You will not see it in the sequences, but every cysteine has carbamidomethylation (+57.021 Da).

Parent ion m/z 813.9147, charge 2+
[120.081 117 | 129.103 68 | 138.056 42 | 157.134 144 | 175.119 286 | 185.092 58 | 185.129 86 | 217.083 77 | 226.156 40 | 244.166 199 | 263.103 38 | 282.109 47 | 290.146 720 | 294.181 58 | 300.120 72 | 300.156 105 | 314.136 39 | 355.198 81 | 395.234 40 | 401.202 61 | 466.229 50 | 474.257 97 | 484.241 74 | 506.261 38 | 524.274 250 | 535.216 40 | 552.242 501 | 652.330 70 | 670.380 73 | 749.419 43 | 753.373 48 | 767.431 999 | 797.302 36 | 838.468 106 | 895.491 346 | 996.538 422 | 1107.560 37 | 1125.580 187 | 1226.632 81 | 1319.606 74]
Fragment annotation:
- 244.166: y2
- 474.257: y4
- 670.380: y6
- 767.431: y7
- 838.468: y8
- 895.491: y9
- 996.538: y10
- 1125.580: y11
- 1226.632: y12
- 185.129: b2
- 300.156: b3
- 401.202: b4
- 129.103: y1-H2O
- 226.156: y2-H2O
- 355.198: y3-H2O
- 749.419: y7-H2O
- 1107.560: y11-H2O
- 484.241: b5-H2O
- 157.134: a2
- 217.083: int DT
- 294.181: int PPV
- 524.274: int PPVTE
Possible sequences:
- ALDTTETGAPPVTEPK	near certain, 99%
Modifications: none; Formula: C70H115N17O27; Monoisotopic mass: 1625.8148 Da; Cleavages seen: 11 of 15; Order not shown by the fragments: A1-L2, P11-V12, T13-E14, P15-K16

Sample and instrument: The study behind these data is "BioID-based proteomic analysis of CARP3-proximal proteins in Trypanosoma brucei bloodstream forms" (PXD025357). Sample origin: Trypanosoma brucei. Recorded for this sample: material: cells; time: bloodstream form. Digestion protease: trypsin. What were the spectra measured on? Q Exactive. These are deconvoluted peaks, so an ion of higher charge, the precursor included, can appear at its 1+ m/z.